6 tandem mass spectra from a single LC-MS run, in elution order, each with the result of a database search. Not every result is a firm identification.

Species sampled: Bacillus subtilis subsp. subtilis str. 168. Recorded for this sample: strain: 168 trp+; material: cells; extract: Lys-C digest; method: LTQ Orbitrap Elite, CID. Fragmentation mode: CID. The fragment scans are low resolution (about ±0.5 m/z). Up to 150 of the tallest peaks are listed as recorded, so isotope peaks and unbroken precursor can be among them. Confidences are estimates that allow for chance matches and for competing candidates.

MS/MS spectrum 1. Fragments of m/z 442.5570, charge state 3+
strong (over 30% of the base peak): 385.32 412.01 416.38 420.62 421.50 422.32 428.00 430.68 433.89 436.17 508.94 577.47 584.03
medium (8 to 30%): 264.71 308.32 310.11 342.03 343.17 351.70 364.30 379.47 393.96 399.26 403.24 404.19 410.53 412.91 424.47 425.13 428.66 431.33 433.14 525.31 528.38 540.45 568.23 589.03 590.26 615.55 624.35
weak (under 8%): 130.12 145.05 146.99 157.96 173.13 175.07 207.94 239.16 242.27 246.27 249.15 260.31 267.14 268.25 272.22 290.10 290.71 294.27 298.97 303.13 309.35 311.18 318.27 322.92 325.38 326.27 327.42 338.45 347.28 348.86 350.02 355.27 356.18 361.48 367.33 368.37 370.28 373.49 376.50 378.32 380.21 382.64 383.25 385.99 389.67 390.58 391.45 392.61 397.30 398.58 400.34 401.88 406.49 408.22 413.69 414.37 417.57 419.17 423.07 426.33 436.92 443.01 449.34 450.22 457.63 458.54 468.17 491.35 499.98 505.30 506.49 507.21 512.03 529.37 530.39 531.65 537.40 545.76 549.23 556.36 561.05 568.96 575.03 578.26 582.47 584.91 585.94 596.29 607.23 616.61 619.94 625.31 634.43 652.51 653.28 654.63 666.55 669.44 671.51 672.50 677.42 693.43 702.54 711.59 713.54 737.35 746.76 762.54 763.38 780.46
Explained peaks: 431.33 y3, 528.38 y4, 264.71 y4 2+, 615.55 y5, 308.32 y5 2+, 702.54 y6, 351.70 y6 2+, 508.94 y9 2+, 577.47 y10 2+, 385.32 y10 3+, 173.13 b1, 310.11 b2, 525.31 b4, 624.35 b5, 529.37 y4 isotope, 616.61 y5 isotope, 625.31 b5 isotope
Top candidate: [Carbamyl]-EHTNVSSPQKR [fair]

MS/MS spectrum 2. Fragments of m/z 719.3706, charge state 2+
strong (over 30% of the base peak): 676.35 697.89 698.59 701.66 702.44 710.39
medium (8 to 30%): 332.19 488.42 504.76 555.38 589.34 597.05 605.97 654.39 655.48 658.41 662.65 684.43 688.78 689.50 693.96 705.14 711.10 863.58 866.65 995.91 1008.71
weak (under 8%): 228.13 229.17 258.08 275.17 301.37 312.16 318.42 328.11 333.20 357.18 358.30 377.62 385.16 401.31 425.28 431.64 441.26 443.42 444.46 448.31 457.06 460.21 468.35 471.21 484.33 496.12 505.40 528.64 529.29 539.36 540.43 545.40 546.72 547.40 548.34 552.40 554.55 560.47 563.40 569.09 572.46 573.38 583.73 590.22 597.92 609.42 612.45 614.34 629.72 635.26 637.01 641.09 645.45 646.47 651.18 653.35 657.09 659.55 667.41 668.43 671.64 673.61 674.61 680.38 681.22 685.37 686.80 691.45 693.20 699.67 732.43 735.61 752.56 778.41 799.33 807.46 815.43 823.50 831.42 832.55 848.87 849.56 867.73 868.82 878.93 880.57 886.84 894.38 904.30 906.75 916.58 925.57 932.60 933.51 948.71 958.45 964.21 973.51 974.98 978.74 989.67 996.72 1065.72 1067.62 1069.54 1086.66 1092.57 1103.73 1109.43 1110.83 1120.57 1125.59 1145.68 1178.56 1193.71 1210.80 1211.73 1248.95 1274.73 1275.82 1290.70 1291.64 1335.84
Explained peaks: 318.42 y2, 488.42 y4, 589.34 y5, 752.56 y6, 866.65 y7, 995.91 y8, 1210.80 y10, 605.97 y10 2+, 443.42 b4, 1120.57 b10, 597.05 y10-H2O 2+, 555.38 b5-NH3, 668.43 b6-H2O, 932.60 b8-H2O, 933.51 b8-NH3, 1274.73 b11-NH3, 658.41 a6, 710.39 parent-H2O 2+, 590.22 y5 isotope, 867.73 y7 isotope, 996.72 y8 isotope, 1211.73 y10 isotope, 1275.82 b11-NH3 isotope
Top candidate: LNTNENYTGLK[Carbamyl]K [good]
Matched intensity: 20%
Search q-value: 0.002
Protein: Lipoyl synthase (lipA, O32129)
Residues the ladder does not order: L1-N2, T3-N4, G9-L10, K11-K12

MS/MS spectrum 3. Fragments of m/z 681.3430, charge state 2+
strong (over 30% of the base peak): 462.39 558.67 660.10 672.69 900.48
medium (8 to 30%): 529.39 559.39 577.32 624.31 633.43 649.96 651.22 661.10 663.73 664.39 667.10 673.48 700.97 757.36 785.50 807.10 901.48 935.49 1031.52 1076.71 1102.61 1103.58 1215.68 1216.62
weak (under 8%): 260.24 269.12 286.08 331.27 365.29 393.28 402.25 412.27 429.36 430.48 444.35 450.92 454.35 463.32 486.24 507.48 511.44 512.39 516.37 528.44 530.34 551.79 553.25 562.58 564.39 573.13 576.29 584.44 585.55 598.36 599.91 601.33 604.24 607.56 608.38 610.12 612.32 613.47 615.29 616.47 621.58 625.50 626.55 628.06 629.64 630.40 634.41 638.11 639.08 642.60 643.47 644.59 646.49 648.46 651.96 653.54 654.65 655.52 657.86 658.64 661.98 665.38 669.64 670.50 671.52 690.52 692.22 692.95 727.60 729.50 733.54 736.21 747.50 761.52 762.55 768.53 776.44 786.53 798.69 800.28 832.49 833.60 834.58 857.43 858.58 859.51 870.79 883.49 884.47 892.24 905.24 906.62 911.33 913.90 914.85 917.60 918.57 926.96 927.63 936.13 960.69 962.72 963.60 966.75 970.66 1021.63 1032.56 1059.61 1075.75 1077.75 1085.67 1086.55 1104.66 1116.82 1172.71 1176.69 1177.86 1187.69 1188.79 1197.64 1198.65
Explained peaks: 260.24 y2, 331.27 y3, 462.39 y4, 577.32 y5, 690.52 y6, 761.52 y7, 960.69 y9, 558.67 y10 2+, 402.25 b3, 601.33 b5, 785.50 b7, 900.48 b8, 1031.52 b9, 1102.61 b10, 1215.68 b11, 444.35 y4-H2O, 584.44 b5-NH3, 883.49 b8-NH3, 1197.64 b11-H2O, 1198.65 b11-NH3, 672.69 parent-H2O 2+, 463.32 y4 isotope, 762.55 y7 isotope, 786.53 b7 isotope, 884.47 b8-NH3 isotope, 901.48 b8 isotope, 1032.56 b9 isotope, 1103.58 b10 isotope, 1216.62 b11 isotope
Top candidate: [Carbamyl]-SDRQAALDMALK [fair]

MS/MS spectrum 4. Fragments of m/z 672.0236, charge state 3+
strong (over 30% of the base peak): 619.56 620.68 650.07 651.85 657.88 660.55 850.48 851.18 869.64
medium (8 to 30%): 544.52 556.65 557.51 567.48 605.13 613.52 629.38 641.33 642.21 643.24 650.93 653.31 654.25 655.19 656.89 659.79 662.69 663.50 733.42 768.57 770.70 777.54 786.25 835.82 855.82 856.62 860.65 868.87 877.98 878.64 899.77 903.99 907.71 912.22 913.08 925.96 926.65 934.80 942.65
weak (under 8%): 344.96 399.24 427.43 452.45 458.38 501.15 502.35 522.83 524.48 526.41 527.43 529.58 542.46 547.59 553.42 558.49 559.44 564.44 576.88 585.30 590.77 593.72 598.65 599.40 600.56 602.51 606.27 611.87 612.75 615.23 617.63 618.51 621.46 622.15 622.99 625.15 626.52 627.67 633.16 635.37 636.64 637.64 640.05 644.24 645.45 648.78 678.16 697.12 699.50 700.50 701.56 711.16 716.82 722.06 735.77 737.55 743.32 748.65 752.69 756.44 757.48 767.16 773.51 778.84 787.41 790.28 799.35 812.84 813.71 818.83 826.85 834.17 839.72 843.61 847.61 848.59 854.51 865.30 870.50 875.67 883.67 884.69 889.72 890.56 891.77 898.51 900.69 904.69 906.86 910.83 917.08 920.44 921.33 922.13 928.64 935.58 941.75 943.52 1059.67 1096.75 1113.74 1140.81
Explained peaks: 869.64 y8, 786.25 y14 2+, 835.82 y15 2+, 557.51 y15 3+, 619.56 y17 3+, 344.96 b3, 877.98 b16 2+, 934.80 b17 2+, 870.50 y8 isotope
Top candidate: [Carbamyl]-DGEVTDDTRIRAALPTIK [fair]

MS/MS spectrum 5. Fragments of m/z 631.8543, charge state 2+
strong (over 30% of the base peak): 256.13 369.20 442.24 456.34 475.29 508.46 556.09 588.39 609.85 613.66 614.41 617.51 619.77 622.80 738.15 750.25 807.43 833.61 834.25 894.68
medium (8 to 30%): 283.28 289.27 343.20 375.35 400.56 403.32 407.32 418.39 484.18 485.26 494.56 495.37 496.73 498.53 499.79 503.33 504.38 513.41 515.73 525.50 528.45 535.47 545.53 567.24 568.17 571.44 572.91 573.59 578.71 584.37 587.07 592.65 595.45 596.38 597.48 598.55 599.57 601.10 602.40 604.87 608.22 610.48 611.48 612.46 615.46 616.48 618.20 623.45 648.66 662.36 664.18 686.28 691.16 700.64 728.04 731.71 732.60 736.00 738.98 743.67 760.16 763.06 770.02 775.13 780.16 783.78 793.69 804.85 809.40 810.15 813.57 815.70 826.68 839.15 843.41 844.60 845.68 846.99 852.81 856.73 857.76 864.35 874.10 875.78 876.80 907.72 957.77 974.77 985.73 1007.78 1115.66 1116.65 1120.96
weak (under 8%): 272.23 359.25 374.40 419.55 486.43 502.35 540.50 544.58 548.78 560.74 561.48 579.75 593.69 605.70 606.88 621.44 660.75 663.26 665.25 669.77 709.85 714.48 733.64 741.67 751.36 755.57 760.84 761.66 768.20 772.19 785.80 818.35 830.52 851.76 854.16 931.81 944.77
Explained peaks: 407.32 y3, 508.46 y4, 750.25 y6, 807.43 y7, 894.68 y8, 256.13 b2, 369.20 b3, 456.34 b4, 513.41 b5, 755.57 b7, 1116.65 b10, 622.80 parent-H2O 2+, 751.36 y6 isotope
Top candidate: [Carbamyl]-VLISGIETM[Oxidation]IK [good]
Matched intensity: 22%
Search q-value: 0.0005
Protein: Immunity protein WapI (wapI, Q07836)
Residues the ladder does not order: V1-L2, I6-E7, M9-I10

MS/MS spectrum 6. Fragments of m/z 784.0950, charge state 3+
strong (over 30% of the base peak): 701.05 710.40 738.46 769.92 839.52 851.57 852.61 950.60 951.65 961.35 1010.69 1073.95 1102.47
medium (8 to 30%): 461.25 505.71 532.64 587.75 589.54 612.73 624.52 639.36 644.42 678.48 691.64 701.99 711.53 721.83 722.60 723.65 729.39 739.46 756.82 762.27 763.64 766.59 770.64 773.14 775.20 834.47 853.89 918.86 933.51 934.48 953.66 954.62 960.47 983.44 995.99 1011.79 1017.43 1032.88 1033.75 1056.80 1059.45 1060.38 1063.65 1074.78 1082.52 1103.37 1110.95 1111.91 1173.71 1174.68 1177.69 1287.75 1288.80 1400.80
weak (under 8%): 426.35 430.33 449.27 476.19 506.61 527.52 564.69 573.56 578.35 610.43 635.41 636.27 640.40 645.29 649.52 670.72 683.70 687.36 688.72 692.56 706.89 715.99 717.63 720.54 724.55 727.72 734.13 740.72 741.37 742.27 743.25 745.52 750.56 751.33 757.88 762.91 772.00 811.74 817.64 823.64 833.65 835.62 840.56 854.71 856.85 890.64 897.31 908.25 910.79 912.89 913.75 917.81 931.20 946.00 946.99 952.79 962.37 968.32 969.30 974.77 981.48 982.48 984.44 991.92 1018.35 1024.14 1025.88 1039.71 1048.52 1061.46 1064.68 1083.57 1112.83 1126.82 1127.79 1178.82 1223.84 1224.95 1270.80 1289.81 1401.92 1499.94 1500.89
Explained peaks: 624.52 y5, 738.46 y6, 851.57 y7, 950.60 y8, 1063.65 y9, 532.64 y9 2+, 1177.69 y10, 589.54 y10 2+, 756.82 y13 2+, 639.36 b6, 710.40 b7, 839.52 b8, 953.66 b9, 1010.69 b10, 505.71 b10 2+, 1173.71 b11, 1287.75 b12, 644.42 b12 2+, 1400.80 b13, 701.05 b13 2+, 1499.94 b14, 1059.45 b19 2+, 1102.47 b20 2+, 640.40 b6 isotope, 711.53 b7 isotope, 739.46 y6 isotope, 840.56 b8 isotope, 852.61 y7 isotope, 951.65 y8 isotope, 954.62 b9 isotope, 1011.79 b10 isotope, 1064.68 y9 isotope, 1174.68 b11 isotope, 1178.82 y10 isotope, 1288.80 b12 isotope, 1401.92 b13 isotope, 1500.89 b14 isotope
Top candidate: [Carbamyl]-AAAIRLAENGYNIVINYARSK [tentative]